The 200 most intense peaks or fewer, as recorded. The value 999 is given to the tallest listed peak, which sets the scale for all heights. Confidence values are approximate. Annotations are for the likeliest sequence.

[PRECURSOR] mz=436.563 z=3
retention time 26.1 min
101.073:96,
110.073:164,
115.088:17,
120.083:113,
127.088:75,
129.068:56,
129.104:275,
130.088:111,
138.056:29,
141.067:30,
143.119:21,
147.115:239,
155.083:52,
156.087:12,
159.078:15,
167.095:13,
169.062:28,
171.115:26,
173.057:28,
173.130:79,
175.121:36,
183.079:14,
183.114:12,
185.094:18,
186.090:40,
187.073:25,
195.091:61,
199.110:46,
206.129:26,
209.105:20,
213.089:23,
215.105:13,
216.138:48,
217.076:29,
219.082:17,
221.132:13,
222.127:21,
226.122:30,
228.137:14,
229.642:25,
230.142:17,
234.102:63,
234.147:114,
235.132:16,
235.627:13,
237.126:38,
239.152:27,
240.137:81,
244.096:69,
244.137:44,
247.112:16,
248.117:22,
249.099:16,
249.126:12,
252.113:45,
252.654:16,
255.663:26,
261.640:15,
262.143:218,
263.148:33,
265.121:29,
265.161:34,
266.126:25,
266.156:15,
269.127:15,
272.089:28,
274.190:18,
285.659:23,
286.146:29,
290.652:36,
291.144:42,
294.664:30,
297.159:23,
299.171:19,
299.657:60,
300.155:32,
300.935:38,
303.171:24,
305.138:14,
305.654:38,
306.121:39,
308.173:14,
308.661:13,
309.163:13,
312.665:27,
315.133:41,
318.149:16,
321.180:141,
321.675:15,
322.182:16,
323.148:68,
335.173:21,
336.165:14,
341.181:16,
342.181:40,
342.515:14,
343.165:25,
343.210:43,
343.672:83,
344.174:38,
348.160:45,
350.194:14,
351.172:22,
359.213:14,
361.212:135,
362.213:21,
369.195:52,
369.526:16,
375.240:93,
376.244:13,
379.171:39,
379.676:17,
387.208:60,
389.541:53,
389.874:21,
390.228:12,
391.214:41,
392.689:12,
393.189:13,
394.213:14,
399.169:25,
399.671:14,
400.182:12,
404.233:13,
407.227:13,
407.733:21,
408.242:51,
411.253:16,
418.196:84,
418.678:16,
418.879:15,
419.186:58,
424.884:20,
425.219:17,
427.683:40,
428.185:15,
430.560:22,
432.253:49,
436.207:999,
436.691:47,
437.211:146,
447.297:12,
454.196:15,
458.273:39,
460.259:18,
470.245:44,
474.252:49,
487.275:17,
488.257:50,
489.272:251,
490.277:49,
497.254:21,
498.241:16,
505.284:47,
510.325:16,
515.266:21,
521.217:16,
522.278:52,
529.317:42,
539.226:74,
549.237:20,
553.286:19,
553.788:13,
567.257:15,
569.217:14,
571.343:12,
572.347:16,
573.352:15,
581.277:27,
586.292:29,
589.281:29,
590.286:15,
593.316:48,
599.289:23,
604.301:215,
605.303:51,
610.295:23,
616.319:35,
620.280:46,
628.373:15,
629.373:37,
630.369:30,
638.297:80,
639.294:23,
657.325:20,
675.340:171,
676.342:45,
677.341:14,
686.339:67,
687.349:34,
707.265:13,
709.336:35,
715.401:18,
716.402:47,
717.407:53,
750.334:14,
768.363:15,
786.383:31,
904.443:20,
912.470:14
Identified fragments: 101.073 a1, 120.083 imm(F), 129.104 y1-H2O, 130.088 y1-NH3, 147.115 y1, 228.137 int. GAV, 239.152 b2-H2O, 240.137 b2-NH3, 244.096 int. ADG, 244.137 b4-H2O++, 262.143 y2, 263.148 y2 13C, 286.146 int. AVD, 308.173 b5-H2O++, 308.661 b5-NH3++, 315.133 int. QAD, 343.165 int. DGAV, 361.212 y3, 362.213 y3 13C, 387.208 b3-NH3, 404.233 b3, 430.560 precursor-H2O+++, 432.253 y4, 487.275 b4-H2O, 488.257 b4-NH3, 489.272 y5, 490.277 y5 13C, 505.284 b4, 586.292 y6-H2O, 604.301 y6, 605.303 y6 13C, 616.319 b5-NH3, 657.325 y7-H2O, 675.340 y7, 676.342 y7 13C, 677.341 y7 13C2, 904.443 y9
Best match: QKFTQADGAVDK
Confidence: 0.99
Elemental formula: C56H90N16O20
Theoretical neutral mass: 1306.6517 Da
Explained intensity: 31%
Bonds covered: 9 of 11
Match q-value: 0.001
Order not shown by the fragments: Q1-F3
Likely interfering peptide: ANPDMPAR/2 at m/z 436.21, with 175.121 y1, 186.090 b2, 343.210 y3, 474.252 y4, 589.281 y5, 686.339 y6

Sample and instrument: The sample: material: bacterial cells; medium: meat simulation medium; time: exponential growth phase. Peptides were generated by digestion with trypsin. Fragment spectra were generated by HCD and measured on Q Exactive HF-X.